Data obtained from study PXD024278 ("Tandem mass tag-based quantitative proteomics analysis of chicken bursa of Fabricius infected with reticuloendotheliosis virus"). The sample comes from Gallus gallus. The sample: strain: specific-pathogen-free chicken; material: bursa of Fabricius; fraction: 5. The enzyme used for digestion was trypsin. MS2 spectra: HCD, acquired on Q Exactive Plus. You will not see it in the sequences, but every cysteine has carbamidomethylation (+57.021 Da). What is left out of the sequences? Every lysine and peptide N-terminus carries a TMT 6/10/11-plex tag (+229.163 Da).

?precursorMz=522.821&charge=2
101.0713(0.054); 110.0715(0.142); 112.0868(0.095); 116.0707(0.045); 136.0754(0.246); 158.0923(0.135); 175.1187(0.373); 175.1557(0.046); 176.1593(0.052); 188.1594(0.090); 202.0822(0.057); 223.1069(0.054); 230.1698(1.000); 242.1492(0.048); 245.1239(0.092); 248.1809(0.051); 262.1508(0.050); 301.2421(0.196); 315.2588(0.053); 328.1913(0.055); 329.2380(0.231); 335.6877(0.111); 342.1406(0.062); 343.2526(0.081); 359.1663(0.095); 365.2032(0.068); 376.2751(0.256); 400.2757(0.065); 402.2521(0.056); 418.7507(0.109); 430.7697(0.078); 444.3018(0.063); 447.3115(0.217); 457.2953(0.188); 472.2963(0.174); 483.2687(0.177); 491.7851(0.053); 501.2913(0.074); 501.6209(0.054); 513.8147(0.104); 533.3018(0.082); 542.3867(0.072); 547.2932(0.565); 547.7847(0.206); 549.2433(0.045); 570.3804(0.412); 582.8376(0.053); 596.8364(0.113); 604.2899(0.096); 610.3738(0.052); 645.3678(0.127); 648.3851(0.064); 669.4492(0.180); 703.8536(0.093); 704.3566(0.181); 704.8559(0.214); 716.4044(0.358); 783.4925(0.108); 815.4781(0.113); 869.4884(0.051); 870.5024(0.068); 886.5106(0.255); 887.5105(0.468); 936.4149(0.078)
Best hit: VAGIVNSR (confident, 99%)
Mods: only the fixed ones; Chemical formula: C42[13C]4H82N13[15N]O13; Monoisotopic mass: 1043.6290 Da; Intensity explained: 42%; Species: Gallus gallus
Fragment annotation: 175.1187 y1, 262.1508 y2, 645.3678 y6, 716.4044 y7, 329.2380 b1, 400.2757 b2, 457.2953 b3, 570.3804 b4, 669.4492 b5, 783.4925 b6, 158.0923 y1-NH3, 245.1239 y2-NH3, 359.1663 y3-NH3, 301.2421 a1, 542.3867 a4, 513.8147 p-H2O++, 242.1492 internal AGI, 112.0868 imm(R-NH3), 230.1698 intact tag